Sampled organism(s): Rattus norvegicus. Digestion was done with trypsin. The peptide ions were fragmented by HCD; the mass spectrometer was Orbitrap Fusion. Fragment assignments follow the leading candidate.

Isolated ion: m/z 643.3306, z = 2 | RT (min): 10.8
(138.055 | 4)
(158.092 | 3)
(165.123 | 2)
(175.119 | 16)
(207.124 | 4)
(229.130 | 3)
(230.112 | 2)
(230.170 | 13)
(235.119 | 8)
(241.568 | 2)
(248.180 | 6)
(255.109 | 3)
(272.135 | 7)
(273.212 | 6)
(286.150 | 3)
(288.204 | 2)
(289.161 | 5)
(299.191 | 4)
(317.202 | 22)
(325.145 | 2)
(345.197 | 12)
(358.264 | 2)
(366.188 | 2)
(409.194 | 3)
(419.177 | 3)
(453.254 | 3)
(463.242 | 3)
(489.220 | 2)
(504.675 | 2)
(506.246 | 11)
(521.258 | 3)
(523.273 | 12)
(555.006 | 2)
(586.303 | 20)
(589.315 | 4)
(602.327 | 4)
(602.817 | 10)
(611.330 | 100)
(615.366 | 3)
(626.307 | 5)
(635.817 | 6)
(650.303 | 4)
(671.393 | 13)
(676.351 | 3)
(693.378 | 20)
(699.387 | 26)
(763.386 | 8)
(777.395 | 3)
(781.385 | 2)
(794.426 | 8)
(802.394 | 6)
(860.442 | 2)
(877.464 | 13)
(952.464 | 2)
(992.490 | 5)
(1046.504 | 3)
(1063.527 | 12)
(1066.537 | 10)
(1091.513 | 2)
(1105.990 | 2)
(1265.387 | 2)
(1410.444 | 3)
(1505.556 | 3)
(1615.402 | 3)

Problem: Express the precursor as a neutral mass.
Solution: Neutral mass = 2 × (m/z − 1.00728) = 1284.647 Da.

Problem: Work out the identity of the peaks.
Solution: 175.119 -> y1, 289.161 -> y2, 523.273 -> y4, 693.378 -> y6, 794.426 -> y7, 345.197 -> b1, 650.303 -> b4, 763.386 -> b5, 860.442 -> b6, 158.092 -> y1-NH3, 272.135 -> y2-NH3, 409.194 -> y3-NH3, 506.246 -> y4-NH3, 676.351 -> y6-NH3, 777.395 -> y7-NH3, 877.464 -> y8-CH4SO, 586.303 -> b4-CH4SO, 699.387 -> b5-CH4SO, 317.202 -> a1, 611.330 -> p-CH4SO++, 230.170 -> cleaved tag

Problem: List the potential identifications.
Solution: (+229.16)-DM(+15.99)TGLPHNR (firm, 99%)

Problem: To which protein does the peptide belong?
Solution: Arf-GAP domain and FG repeat-containing protein 1 (Agfg1, Q4KLH5), residues 19 to 27 (other genes whose proteins hold it: 1).

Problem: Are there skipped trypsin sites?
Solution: Missed sites: 0.

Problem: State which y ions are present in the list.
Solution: y1, y2, y4, y6 and y7.

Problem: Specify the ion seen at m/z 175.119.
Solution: Ion: y1. m/z: 175.119. Corresponds to the last residue (R), charge 1+.